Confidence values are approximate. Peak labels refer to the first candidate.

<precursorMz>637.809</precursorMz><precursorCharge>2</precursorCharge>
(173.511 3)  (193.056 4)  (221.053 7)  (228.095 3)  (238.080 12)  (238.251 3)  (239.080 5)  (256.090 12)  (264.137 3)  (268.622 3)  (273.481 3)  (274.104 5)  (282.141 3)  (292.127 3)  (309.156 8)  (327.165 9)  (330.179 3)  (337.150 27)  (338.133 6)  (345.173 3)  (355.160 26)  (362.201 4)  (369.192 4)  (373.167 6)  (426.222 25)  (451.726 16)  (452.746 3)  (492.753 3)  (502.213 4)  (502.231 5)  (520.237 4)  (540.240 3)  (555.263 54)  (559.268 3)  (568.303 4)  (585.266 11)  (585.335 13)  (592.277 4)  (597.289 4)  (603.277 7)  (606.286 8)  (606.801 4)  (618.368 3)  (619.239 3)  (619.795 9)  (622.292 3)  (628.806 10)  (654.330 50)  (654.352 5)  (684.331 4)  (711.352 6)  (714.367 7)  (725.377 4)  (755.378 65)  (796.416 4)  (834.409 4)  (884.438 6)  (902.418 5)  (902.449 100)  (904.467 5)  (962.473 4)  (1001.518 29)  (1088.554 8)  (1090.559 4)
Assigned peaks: 256.090 (b2-18), 274.104 (b2), 345.173 (a3), 355.160 (b3-18), 369.192 (y7-18^2), 373.167 (b3), 426.222 (y4), 451.726 (y8^2), 492.753 (y9-17^2), 502.231 (b4-18), 520.237 (b4), 555.263 (y5), 603.277 (b5-18), 628.806 (precursor-18^2), 654.330 (y6), 755.378 (y7), 884.438 (y8-18), 902.449 (y8), 1001.518 (y9), 1088.554 (y10)
Assignment: [Carbamidomethyl]-ESVFTVEGGHR
Reliability: 0.60
Other contenders: E[Carbamidomethyl]SVFTVEGGHR [0.25]
Positional isomers that this scan does not fully resolve.
From protein: Prohibitin-2 (PHB2, Q99623)
Residues: 38-48

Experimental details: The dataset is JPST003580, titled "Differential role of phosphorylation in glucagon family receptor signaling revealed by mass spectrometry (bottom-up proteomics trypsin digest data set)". The biological source of the sample is Homo sapiens. Conditions of this sample: strain: FreeStyle 293-F; material: cells; treatment: biotinylated GCGR agonist; dose: 1 µM; time: 10 min. The protein sample was treated with trypsin for digestion.